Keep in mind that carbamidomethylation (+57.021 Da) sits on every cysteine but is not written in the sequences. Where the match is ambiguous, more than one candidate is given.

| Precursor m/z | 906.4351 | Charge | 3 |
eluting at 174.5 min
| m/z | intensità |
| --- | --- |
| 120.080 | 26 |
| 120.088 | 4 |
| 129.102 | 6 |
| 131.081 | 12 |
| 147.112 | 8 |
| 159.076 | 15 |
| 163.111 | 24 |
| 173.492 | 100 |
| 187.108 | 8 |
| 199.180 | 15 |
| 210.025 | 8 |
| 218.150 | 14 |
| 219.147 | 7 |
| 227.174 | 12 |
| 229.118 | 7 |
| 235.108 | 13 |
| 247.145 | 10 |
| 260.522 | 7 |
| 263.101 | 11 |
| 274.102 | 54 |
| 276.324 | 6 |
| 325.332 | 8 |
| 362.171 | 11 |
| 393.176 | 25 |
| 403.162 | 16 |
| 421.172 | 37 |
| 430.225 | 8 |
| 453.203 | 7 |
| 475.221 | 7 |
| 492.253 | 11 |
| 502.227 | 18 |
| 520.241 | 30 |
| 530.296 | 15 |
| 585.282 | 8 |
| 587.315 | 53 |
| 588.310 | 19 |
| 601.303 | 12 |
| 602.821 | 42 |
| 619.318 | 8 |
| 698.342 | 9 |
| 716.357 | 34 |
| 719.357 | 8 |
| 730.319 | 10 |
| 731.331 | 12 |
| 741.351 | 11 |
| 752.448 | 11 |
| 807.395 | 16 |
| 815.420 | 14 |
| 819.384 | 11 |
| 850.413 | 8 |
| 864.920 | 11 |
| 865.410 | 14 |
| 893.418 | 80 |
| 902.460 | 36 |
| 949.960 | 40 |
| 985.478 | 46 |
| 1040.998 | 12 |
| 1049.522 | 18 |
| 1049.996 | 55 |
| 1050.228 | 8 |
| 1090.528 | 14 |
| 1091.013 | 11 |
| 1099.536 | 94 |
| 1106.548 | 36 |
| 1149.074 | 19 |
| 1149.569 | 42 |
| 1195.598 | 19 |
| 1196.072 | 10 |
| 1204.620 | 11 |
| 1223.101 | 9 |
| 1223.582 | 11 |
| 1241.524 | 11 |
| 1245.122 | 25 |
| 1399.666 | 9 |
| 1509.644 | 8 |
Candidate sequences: {"SADFVVEAIGDDVGTLGFSVEGPSQAK with a sodium ion in place of a proton (+21.982 Da) (unlocalised)": 0.90}
Source protein: Filamin-A (Flna, Q8BTM8)
Explained peaks: 1099.536 is y22++, 893.418 is y18++, 1049.996 is y21++, 274.102 is b3+, 587.315 is y6+, 985.478 is y20++, 1149.569 is y23++ isotope, 949.960 is y19++, 421.172 is b4+, 902.460 is y9+, 1106.548 is y11+, 716.357 is y7+, 520.241 is b5+, 120.080 is imm(F), 393.176 is a4+, 1149.074 is y23++, 502.227 is b5-H2O+, 1049.522 is y10+, 807.395 is y16++, 403.162 is b4-H2O+, 159.076 is b2+, 530.296 is y5+, 218.150 is y2+, 1090.528 is y22-H2O++, 815.420 is y8+, 235.108 is int. FS, 1040.998 is y21-H2O++, 131.081 is a2+, 601.303 is b6-H2O+, 263.101 is int. DF, 1241.524 is b12+, 864.920 is y17++, 362.171 is int. DFV, 819.384 is b8+, 1091.013 is y22-NH3++, 247.145 is int. FV, 698.342 is y7-H2O+, 619.318 is b6+, 187.108 is int. SV, 147.112 is y1+, 229.118 is int. VE, 219.147 is int. FV-CO, 129.102 is y1-H2O+

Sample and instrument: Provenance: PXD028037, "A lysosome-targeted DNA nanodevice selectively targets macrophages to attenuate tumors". Source organism: Mus musculus. The proteins had been digested by trypsin. MS2 spectra: HCD, acquired on Orbitrap Fusion Lumos.